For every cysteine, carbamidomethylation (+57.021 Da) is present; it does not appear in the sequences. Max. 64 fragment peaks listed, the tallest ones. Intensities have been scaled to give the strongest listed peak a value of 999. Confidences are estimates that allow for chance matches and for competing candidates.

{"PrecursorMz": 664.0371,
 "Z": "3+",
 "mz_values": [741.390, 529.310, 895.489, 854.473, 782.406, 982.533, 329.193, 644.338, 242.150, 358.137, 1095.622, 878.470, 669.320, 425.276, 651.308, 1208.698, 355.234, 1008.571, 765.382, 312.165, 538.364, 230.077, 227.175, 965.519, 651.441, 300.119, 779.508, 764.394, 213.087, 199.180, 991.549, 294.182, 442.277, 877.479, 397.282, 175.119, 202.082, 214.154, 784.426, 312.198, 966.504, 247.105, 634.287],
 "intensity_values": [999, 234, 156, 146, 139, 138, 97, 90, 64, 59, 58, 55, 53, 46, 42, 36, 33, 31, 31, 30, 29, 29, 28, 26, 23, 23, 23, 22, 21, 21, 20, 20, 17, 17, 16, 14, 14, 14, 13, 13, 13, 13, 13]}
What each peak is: 175.119 [y1 +R], 329.193 [y3 +PG], 442.277 [y4 +L], 529.310 [y5 +S], 644.338 [y6 +D], 741.390 [y7 +P], 854.473 [y8 +L], 982.533 [y9 +Q], 1095.622 [y10 +L], 1208.698 [y11 +L], 230.077 [b2 +ND], 358.137 [b3 +Q], 669.320 [b6 +PTL], 782.406 [b7 +I], 895.489 [b8 +L], 1008.571 [b9 +L], 312.165 [y3-17], 651.308 [b6-18], 764.394 [b7-18], 765.382 [b7-17], 877.479 [b8-18], 878.470 [b8-17], 991.549 [b9-17], 202.082 [a2], 199.180 [int LI-28], 213.087 [int PD], 214.154 [int LQ-28], 227.175 [int LI], 242.150 [int LQ], 300.119 [int PDS], 355.234 [int LLQ], 425.276 [int PTLI], 538.364 [int PTLIL], 651.441 [int PTLILL]
Best candidate: NDQPTLILLQLPDSLPGR [secure, 99%]
Mods: none
Molecular formula: C88H148N24O28
Monoisotopic mass: 1989.0895 Da
Mass error: -0.0 ppm
Explained intensity: 95%
Bonds covered: 13 of 17
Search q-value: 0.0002
From protein: DNA-directed RNA polymerase III subunit RPC4 isoform X1 (LOC113502142, A0A7E5WF68)
Protein's organism: Trichoplusia ni
Precursor neutral mass: 1989.089 Da

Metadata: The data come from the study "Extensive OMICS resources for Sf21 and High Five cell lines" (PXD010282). Species in the dataset: Spodoptera frugiperda and Trichoplusia ni. Conditions of this sample: strain: High Five; material: cells; extract: tryptic peptides, high pH reversed-phase prefractionated; method: MaxQuant Andromeda peak list, HCD FTMS. The sample was digested using trypsin. Note that fragments of known charge are reported as if singly charged.